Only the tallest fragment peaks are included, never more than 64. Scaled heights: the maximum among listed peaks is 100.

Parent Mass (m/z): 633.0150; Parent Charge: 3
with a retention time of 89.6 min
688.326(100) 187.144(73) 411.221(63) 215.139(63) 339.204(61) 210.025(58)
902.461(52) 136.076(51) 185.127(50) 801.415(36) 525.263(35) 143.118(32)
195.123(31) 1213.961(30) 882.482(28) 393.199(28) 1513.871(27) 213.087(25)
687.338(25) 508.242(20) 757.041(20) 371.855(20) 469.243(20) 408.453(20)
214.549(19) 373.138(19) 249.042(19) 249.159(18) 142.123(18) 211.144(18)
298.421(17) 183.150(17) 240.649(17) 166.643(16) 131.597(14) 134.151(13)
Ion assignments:
y1 +R(+10) 185.127
y3 +PE 411.221
y4 +N 525.263
y5 +Y 688.326
y6 +L 801.415
y7 +T 902.461
b2 +IT 215.139
b8 882.482
y4-NH3 508.242
a2 187.144
internal-PL-CO 183.150
internal-PL 211.144
internal-PLQ 339.204
immonium Y 136.076
Peptide call: ITISPLQELTLYNPER(+10)
Estimated confidence: 99%
Could also be: none close
Mods: a heavy SILAC label on R16 | Elemental formula: C79[13C]6H139N17[15N]4O27 | Error: -0.0 ppm | Cleavages seen: 8 of 15 | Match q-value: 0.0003 | Protein match: Insulin-like growth factor 2 mRNA-binding protein 3 (IGF2BP3, O00425) | Location: 310-325 | Residues whose order the peaks leave open: I1-T2, I3-E8, P14-E15

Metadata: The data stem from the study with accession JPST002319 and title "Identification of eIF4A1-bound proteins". Organism of origin: Homo sapiens. Conditions of this sample: strain: HEK293; material: cells; extract: streptavidin pulldown; silac mix: light naive cells vs heavy SBP-tagged eIF4A1-expressing cells. The digestion used trypsin. Tandem mass spectra were obtained on Q Exactive.